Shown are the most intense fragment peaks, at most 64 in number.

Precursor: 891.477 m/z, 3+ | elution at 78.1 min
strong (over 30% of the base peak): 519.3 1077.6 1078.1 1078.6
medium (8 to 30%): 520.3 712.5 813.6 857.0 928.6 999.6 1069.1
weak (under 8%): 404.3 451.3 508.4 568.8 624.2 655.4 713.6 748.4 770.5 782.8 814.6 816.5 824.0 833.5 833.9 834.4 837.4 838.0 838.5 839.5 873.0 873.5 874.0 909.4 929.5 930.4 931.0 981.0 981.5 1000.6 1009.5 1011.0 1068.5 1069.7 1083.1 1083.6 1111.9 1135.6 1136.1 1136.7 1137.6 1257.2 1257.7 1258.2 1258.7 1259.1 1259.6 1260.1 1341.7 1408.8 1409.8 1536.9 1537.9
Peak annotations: [(451.3, "y1 +K(+304.21)"), (508.4, "y2 +G"), (655.4, "y3 +F"), (712.5, "y4 +G"), (813.6, "y5 +T"), (928.6, "y6 +D"), (999.6, "y7 +A"), (568.8, "y8++ +H"), (1078.1, "y18++"), (404.3, "b1 +(+304.21)-V"), (519.3, "b2 +D"), (770.5, "b5 +PPG"), (1408.8, "b11"), (1536.9, "b12 +Q"), (873.0, "b14++ +HA"), (1009.5, "b17++ +DTG"), (1083.1, "b18++ +F"), (520.3, "b2 isotope"), (814.6, "y5 isotope"), (929.5, "y6 isotope"), (1409.8, "b11 isotope"), (1537.9, "b12 isotope")]
First choice: (+304.21)-VDPPGLPELADQHADTGFGK(+304.21)
P(correct): 99%
Modifications: a TMTpro tag on the N-terminus and a TMTpro tag on K20; Molecular formula: C107[13C]14H188N26[15N]4O37; Calculated mass: 2671.4103 Da; Intensity explained: 52%; Backbone bonds with an ion: 12 of 19; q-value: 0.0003; From protein: CAIB/BAIF family protein (KY5_1733, A0A291Q4T8); Position in protein: 246-265; Species: Streptomyces formicae; Order not shown by the fragments: P3-G5, L6-D11

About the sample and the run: Origin (species): Streptomyces formicae. Enzyme: trypsin. The instrument was Orbitrap Eclipse, and the fragmentation method was CID. Fragment m/z values are accurate only to about 0.5.